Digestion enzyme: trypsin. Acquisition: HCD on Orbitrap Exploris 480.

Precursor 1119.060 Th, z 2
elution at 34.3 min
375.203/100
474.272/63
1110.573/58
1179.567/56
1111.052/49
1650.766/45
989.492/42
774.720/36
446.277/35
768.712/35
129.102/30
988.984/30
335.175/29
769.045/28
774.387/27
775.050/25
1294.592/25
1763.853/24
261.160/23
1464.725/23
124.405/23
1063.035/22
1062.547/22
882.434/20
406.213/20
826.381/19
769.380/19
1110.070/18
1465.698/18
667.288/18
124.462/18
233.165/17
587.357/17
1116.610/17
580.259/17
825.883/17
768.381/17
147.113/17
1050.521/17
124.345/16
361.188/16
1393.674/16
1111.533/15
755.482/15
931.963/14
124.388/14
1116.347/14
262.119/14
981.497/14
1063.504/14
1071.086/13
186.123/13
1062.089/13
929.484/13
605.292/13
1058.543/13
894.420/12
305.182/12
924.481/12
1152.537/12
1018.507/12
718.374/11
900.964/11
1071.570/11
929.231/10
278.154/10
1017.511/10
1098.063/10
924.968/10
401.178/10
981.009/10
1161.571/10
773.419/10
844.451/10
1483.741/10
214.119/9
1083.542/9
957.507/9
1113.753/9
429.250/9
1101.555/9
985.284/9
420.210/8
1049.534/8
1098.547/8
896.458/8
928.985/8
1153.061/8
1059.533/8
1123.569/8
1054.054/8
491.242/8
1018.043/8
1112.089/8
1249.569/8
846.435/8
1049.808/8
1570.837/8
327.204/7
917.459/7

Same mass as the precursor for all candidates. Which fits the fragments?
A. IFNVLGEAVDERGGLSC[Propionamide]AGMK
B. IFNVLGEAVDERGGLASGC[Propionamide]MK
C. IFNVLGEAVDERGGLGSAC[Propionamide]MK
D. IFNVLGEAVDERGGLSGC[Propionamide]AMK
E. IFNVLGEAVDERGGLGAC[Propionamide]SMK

It is A, IFNVLGEAVDERGGLSC[Propionamide]AGMK. b and y ions that find a matching peak: 25 for A, 22 for B, 22 for C, 23 for D and 22 for E.

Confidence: 90%
Peaks accounted for: 147.113 -> y1 +K, 278.154 -> y2 +M, 335.175 -> y3 +G, 406.213 -> y4 +A, 580.259 -> y5 +C[Propionamide], 667.288 -> y6 +S, 894.420 -> y9 +GGL, 1050.521 -> y10 +R, 1179.567 -> y11 +E, 1294.592 -> y12 +D, 1393.674 -> y13 +V, 1650.766 -> y16 +GEA, 825.883 -> y16²⁺, 1763.853 -> y17 +L, 882.434 -> y17²⁺, 931.963 -> y18²⁺ +V, 988.984 -> y19²⁺ +N, 261.160 -> b2 +IF, 375.203 -> b3 +N, 474.272 -> b4 +V, 587.357 -> b5 +L, 773.419 -> b7 +GE, 844.451 -> b8 +A, 1058.543 -> b10 +VD, 1570.837 -> b15, 129.102 -> y1-H2O, 233.165 -> a2, 446.277 -> a4, 1110.070 -> precursor-H2O²⁺, 327.204 -> internal-NVL, 361.188 -> internal-FNV, 401.178 -> internal-DER, 826.381 -> y16²⁺ isotope, 989.492 -> y19²⁺ isotope